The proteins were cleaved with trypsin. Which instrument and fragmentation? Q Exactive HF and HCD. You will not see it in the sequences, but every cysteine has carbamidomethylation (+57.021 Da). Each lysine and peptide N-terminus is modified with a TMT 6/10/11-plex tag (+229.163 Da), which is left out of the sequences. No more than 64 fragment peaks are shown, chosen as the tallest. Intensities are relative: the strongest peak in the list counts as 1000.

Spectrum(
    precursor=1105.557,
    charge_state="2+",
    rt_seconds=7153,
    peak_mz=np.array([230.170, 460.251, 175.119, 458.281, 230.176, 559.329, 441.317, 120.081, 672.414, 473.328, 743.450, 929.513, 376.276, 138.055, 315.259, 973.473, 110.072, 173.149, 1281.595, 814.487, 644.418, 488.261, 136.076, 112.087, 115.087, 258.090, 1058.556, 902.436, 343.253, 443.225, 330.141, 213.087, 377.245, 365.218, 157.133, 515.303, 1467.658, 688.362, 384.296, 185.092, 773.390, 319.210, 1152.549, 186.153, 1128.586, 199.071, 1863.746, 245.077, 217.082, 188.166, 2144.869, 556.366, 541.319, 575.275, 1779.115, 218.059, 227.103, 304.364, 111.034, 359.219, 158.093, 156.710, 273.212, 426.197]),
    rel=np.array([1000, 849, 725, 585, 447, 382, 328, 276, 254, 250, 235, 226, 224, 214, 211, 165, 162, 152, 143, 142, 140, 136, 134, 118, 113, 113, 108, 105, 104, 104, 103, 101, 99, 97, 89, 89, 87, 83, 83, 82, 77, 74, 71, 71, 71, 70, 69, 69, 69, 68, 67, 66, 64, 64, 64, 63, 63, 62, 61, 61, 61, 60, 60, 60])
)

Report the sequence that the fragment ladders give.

Precursor at m/z 1105.557 and 2+, hence neutral mass 2209.099 Da.

y ions read from the C-terminal end; the starting point is water plus a proton (19.018):
y1 175.119: +156.101 = R
y(n) 460.251: +285.132 = a gap that could be E + R, or V + W
y(n) 575.275: +115.024 = D
y(n) 688.362: +113.087 = L/I
y(n) 1152.549: +464.187 = a gap, not read here
y(n) 1281.595: +129.046 = E
y(n) 1467.658: +186.063 = a gap that could be W, or A + D, or E + G
Delta (MH+ - last y): 742.45 = a gap, not read here

b series | from N-terminus | start H+ (1.007):
b1 343.253: +342.246 = L/I with the terminal +229.16
b2 458.281: +115.028 = D
b3 559.329: +101.048 = T
b4 672.414: +113.085 = L/I
b5 743.450: +71.036 = A
b6 814.487: +71.037 = A
b7 929.513: +115.026 = D
b8 1058.556: +129.043 = E

Sequence with mass gaps: LDTLAADE[gap 464.187]LD[gap 285.132]R. L stands for leucine or isoleucine, which have the same mass.

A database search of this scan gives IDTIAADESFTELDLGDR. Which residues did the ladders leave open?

SFTE weighs 464.191, for the gap of 464.187.
LGD weighs 285.132, for the gap of 285.132.
The whole peptide comes to 2209.095 Da, against 2209.099 measured.

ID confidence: 0.99
Peak identities: 112.087 [R-NH3 immonium]; 120.081 [F immonium]; 158.093 [y1-NH3+]; 175.119 [y1+]; 199.071 [DT-H2O internal]; 217.082 [DT internal]; 230.170 [whole tag]; 245.077 [DE internal]; 315.259 [a1+]; 330.141 [y3-NH3+]; 343.253 [b1+]; 443.225 [y4-NH3+]; 458.281 [b2+]; 460.251 [y4+]; 541.319 [b3-H2O+]; 559.329 [b3+]; 575.275 [y5+]; 644.418 [a4+]; 672.414 [b4+]; 688.362 [y6+]; 743.450 [b5+]; 814.487 [b6+]; 929.513 [b7+]; 1058.556 [b8+]; 1152.549 [y10+]; 1281.595 [y11+]; 1467.658 [y13+]